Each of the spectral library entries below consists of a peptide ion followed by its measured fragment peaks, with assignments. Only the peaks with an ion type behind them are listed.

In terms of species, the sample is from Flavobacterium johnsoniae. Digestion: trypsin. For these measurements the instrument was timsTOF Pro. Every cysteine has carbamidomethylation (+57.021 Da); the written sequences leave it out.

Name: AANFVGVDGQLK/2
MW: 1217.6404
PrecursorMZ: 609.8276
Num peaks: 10
257.12 40 b3
333.16 5 internal-ANF
445.27 5 y4
503.26 6 b5
542.29 7 y5-H2O
560.30 31 y5
716.39 100 y7
815.47 58 y8
962.53 10 y9
1076.55 5 y10
How sure: 99%